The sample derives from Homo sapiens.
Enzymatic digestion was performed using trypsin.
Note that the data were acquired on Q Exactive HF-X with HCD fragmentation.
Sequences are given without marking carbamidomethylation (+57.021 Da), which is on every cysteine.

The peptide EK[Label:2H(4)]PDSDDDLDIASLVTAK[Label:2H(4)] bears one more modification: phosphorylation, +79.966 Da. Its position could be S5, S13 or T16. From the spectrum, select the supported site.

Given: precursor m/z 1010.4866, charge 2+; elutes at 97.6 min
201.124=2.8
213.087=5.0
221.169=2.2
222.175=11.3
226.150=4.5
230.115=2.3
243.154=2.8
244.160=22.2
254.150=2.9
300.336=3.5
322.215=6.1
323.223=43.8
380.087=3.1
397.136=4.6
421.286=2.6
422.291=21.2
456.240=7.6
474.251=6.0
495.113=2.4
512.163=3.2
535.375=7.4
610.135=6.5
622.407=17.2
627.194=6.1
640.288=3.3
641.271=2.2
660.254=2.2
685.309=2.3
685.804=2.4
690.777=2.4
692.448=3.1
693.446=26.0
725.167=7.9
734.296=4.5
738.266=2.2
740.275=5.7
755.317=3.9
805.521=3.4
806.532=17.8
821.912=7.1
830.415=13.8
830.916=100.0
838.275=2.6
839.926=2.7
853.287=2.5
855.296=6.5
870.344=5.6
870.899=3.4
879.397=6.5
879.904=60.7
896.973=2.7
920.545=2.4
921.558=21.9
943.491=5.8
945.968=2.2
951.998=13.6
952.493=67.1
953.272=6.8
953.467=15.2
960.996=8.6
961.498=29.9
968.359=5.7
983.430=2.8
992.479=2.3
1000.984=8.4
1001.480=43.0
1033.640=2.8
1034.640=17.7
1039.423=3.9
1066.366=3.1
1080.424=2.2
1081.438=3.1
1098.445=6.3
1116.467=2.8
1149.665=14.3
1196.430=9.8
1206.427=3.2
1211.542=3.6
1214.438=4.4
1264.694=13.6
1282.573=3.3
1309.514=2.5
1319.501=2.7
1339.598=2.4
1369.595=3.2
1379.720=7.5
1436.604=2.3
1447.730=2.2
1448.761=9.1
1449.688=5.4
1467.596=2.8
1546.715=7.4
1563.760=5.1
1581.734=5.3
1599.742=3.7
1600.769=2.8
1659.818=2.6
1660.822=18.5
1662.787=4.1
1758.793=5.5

On the basis of y(7) at 693.446, y(8) at 806.532 and y(9) at 921.558, the site that fits is S5, not S13. Compatible with y(3) at 323.223, y(7) at 693.446 and y(9) at 921.558: S5. Not compatible: T16. The modification resides on S5; written in full, EK[Label:2H(4)]PDS[Phospho]DDDLDIASLVTAK[Label:2H(4)].

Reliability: almost certain
Fragment assignments: 222.175 y(2) +AK[Label:2H(4)] | 323.223 y(3) +T | 422.291 y(4) +V | 535.375 y(5) +L | 622.407 y(6) +S | 693.446 y(7) +A | 806.532 y(8) +I | 921.558 y(9) +D | 1034.640 y(10) +L | 1149.665 y(11) +D | 1264.694 y(12) +D | 1379.720 y(13) +D | 1546.715 y(14) +S[Phospho] | 1758.793 y(16) +PD | 879.904 y(16)++ | 945.968 y(17)++ +K[Label:2H(4)] | 474.251 b(4) | 1214.438 b(10) | 1563.760 y(15)-H3PO4 | 1660.822 y(16)-H3PO4 | 830.916 y(16)-H3PO4++ | 870.899 y(16)-H2O++ | 896.973 y(17)-H3PO4++ | 244.160 b(2)-H2O | 456.240 b(4)-H2O | 738.266 b(6)-H2O | 853.287 b(7)-H2O | 1116.467 b(10)-H3PO4 | 1196.430 b(10)-H2O | 1309.514 b(11)-H2O | 690.777 b(12)-H2O++ | 734.296 b(13)-H2O++ | 961.498 parent-H3PO4++ | 1001.480 parent-H2O++ | 201.124 internal-SL | 213.087 internal-PD | 380.087 internal-PDS[Phospho] | 495.113 internal-PDS[Phospho]D | 610.135 internal-PDS[Phospho]DD | 725.167 internal-PDS[Phospho]DDD